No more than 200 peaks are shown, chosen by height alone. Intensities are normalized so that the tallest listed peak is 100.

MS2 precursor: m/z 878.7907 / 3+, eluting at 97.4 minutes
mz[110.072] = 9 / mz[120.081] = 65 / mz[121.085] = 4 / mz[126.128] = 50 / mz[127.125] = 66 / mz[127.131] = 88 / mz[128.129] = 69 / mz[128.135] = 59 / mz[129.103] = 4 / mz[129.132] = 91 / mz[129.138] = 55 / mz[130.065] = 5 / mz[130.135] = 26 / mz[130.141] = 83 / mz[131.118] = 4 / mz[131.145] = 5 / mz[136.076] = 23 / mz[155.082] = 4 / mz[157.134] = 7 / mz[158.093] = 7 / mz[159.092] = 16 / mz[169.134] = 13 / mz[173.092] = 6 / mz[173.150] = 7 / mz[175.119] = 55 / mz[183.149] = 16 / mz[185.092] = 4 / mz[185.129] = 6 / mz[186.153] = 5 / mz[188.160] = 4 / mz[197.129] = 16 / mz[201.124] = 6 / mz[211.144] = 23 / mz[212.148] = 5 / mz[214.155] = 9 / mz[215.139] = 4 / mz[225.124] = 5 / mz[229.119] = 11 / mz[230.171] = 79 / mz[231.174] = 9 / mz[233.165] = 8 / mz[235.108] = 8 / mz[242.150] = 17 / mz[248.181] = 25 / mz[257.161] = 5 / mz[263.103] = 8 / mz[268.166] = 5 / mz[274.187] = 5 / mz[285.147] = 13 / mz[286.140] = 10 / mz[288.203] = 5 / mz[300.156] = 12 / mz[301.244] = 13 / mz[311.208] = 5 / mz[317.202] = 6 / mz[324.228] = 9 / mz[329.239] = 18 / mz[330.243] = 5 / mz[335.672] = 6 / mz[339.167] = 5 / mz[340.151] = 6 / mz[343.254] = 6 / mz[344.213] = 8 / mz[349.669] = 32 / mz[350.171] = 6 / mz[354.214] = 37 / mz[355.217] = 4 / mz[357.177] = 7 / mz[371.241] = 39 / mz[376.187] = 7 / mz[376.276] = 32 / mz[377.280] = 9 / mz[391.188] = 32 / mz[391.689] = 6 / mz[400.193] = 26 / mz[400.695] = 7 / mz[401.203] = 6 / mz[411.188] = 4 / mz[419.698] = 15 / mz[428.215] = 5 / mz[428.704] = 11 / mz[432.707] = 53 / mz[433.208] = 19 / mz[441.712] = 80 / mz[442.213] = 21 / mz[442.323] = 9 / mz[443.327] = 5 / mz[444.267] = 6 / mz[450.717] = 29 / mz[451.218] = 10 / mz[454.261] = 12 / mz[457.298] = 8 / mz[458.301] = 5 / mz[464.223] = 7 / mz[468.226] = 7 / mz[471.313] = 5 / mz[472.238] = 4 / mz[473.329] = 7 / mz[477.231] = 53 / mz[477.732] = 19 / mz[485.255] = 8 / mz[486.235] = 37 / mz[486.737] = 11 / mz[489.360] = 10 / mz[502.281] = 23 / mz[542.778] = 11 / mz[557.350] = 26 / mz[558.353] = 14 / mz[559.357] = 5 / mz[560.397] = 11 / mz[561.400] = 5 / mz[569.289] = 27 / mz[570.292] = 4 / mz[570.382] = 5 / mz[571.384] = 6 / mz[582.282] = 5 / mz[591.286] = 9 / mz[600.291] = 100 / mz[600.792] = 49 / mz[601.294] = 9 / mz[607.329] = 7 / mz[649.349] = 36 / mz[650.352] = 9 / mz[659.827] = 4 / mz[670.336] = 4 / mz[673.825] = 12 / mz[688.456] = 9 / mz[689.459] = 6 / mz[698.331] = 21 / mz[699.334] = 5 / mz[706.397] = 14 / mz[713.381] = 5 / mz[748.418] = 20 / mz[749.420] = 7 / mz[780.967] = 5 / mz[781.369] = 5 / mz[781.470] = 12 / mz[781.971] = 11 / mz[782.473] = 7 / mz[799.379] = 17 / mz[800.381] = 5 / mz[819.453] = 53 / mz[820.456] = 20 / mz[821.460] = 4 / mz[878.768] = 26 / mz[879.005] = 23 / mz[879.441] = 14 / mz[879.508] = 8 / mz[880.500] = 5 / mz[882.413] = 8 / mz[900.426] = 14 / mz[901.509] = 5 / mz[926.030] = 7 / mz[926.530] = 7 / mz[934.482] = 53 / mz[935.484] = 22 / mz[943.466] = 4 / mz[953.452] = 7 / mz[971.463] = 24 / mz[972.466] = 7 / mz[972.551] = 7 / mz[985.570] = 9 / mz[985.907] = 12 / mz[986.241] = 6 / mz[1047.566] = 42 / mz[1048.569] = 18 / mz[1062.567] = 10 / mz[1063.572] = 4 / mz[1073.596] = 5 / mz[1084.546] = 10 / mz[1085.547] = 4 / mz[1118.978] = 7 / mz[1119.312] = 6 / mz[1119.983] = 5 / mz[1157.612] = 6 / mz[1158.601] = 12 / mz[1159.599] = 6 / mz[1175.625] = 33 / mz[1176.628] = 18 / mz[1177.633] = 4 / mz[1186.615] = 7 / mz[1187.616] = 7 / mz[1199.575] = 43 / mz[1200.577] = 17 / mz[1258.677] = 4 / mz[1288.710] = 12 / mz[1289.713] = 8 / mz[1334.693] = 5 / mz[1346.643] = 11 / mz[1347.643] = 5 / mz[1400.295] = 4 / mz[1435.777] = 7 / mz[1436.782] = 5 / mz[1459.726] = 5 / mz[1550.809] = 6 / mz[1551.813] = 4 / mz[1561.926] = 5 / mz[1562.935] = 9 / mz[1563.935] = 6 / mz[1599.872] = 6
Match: (tmt)-SHDETTALDFLQLDAVFMPVR
Estimated probability: 99%
Close rivals: none
Modifications: a TMT 6/10/11-plex tag on the N-terminus
Elemental formula: C115[13C]4H185N28[15N]O36S
Intensity explained: 74%
Backbone bonds with an ion: 20 of 20
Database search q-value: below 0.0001
Source protein: DNA-directed RNA polymerase subunit alpha (rpoA, Q31L30)
Residues: 153-173
Organism: Synechococcus elongatus
Precursor neutral mass: 2633.350 Da
Residues whose order the peaks leave open: none
Peak labels: 175.119 = y1, 274.187 = y2, 371.241 = y3, 502.281 = y4, 649.349 = y5, 748.418 = y6, 819.453 = y7, 934.482 = y8, 1047.566 = y9, 1175.625 = y10, 1288.710 = y11, 1435.777 = y12, 1550.809 = y13, 317.202 = b1, 454.261 = b2, 569.289 = b3, 285.147 = b3(2+), 698.331 = b4, 349.669 = b4(2+), 799.379 = b5, 400.193 = b5(2+), 900.426 = b6, 450.717 = b6(2+), 971.463 = b7, 486.235 = b7(2+), 1084.546 = b8, 542.778 = b8(2+), 1199.575 = b9, 600.291 = b9(2+), 1346.643 = b10, 673.825 = b10(2+), 1459.726 = b11, 158.093 = y1-17, 257.161 = y2-17, 354.214 = y3-17, 485.255 = y4-17, 1157.612 = y10-18, 1158.601 = y10-17, 781.369 = b5-18, 391.188 = b5-18(2+), 882.413 = b6-18, 441.712 = b6-18(2+), 953.452 = b7-18, 477.231 = b7-18(2+), 591.286 = b9-18(2+), 670.336 = a4, 943.466 = a7, 155.082 = internal-TA-18, 157.134 = internal-AL-28, 169.134 = internal-PV-28, 173.092 = internal-TA, 185.129 = internal-AL, 197.129 = internal-PV, 201.124 = internal-LD-28, 214.155 = internal-LQ-28, 229.119 = internal-LD, 235.108 = internal-DF-28, 242.150 = internal-LQ, 263.103 = internal-DF, 286.140 = internal-DAV, 300.156 = internal-ALD, 357.177 = internal-QLD, 376.187 = internal-LDF, 401.203 = internal-TALD, 428.215 = internal-QLDA, 433.208 = internal-DAVF, 110.072 = H immonium, 120.081 = F immonium, 230.171 = cleaved tag, 126.128 = reporter ion, 127.125 = reporter ion, 127.131 = reporter ion, 128.129 = reporter ion, 128.135 = reporter ion, 129.132 = reporter ion, 129.138 = reporter ion, 130.135 = reporter ion, 130.141 = reporter ion, 131.145 = reporter ion, 121.085 = F immonium+i, 231.174 = cleaved tag+i, 350.171 = b4(2+)+i, 355.217 = y3-17+i, 391.689 = b5-18(2+)+i, 400.695 = b5(2+)+i, 442.213 = b6-18(2+)+i, 451.218 = b6(2+)+i, 477.732 = b7-18(2+)+i, 486.737 = b7(2+)+i, 570.292 = b3+i, 600.792 = b9(2+)+i, 601.294 = b9(2+)+2i, 650.352 = y5+i, 699.334 = b4+i, 749.420 = y6+i, 800.381 = b5+i, 820.456 = y7+i, 821.460 = y7+2i, 935.484 = y8+i, 972.466 = b7+i, 1048.569 = y9+i, 1085.547 = b8+i, 1159.599 = y10-17+i, 1176.628 = y10+i, 1177.633 = y10+2i, 1200.577 = b9+i, 1289.713 = y11+i, 1347.643 = b10+i, 1436.782 = y12+i, 1551.813 = y13+i

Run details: In terms of species, the sample is from Synechococcus elongatus PCC 7942 = FACHB-805. Digestion was done with trypsin.